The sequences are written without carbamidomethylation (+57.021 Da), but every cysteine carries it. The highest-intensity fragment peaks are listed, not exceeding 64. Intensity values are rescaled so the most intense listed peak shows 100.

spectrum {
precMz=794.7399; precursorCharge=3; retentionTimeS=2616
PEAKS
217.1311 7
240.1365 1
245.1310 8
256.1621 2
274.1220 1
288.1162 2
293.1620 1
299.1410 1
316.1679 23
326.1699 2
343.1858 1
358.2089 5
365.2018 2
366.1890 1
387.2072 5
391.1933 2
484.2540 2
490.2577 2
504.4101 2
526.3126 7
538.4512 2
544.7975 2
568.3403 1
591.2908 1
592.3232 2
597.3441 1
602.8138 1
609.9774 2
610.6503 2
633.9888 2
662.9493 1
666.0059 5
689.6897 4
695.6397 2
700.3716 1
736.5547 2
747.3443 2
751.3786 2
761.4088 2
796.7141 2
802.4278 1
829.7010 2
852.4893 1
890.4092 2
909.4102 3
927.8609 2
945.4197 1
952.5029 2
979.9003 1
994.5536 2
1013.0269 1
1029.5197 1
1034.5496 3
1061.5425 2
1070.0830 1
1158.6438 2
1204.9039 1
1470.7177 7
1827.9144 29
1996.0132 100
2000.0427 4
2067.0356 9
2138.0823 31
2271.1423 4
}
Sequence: IMAAPAPFLPIDHVYAGEQWR, 90%
Modified residues: none | Calculated mass: 2381.1991 Da | Bonds covered: 7 of 20 | Measured neutral mass: 2381.198 Da | Order not shown by the fragments: I1-M2, P7-L9, P10-V14, Y15-R21
Ions assigned: 909.4102 [y7] | 1470.7177 [y12] | 1827.9144 [y15] | 1996.0132 [y17] | 2067.0356 [y18] | 689.6897 [y18³⁺] | 2138.0823 [y19] | 245.1310 [b2] | 316.1679 [b3] | 387.2072 [b4] | 484.2540 [b5] | 343.1858 [y2-H2O] | 274.1220 [internal-MAA] | 326.1699 [internal-PID] | 358.2089 [internal-PFL] | 391.1933 [internal-VYAG]

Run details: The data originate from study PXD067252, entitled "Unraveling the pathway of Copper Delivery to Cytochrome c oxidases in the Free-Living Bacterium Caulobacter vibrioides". The sample was obtained from Caulobacter vibrioides NA1000. Conditions of this sample: strain: NA1000; material: whole cells. The proteins were cleaved with trypsin. MS used: timsTOF Pro.